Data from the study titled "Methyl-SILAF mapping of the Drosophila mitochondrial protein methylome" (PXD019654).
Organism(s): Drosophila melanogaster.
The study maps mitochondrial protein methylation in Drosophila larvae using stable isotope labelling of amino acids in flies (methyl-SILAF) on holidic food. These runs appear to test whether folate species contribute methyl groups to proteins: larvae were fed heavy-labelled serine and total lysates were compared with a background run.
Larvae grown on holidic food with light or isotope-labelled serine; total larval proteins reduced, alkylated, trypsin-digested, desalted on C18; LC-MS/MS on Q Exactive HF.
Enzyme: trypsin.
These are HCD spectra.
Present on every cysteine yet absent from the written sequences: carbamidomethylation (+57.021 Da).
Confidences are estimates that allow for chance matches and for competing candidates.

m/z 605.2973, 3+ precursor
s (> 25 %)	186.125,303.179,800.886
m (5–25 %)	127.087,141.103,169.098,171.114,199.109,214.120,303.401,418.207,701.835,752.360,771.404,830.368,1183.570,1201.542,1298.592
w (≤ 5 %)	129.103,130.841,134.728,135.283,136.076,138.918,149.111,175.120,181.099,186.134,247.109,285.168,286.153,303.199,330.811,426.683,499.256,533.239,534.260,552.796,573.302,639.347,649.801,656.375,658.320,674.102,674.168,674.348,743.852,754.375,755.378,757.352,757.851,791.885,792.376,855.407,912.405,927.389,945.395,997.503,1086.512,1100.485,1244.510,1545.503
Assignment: NVPTSTLRDPEADDQR, 0.99
Molecular formula: C73H120N24O30
Calculated monoisotopic mass: 1812.8602 Da
Explained intensity: 73%
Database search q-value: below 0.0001
Residues the ladder does not order: N1-V2, T6-R8, P10-A12
Fragment ions:
171.11 int(PT-CO)
175.12 y1
181.10 int(PT-H2O)
186.13 a2
199.11 int(PT)
214.12 b2
285.17 y2-H2O
286.15 y2-NH3
303.18 y2
418.21 y3
499.26 b5
533.24 y4
534.26 y14+++
649.80 y11-NH3++
656.38 int(PTSTLR)
658.32 y11++
701.84 y12++
743.85 y13-NH3++
752.36 y13++
791.89 y14-H2O++
792.38 y14-NH3++
800.89 y14++
830.37 y7
927.39 y8-H2O
945.40 y8
1298.59 y11-NH3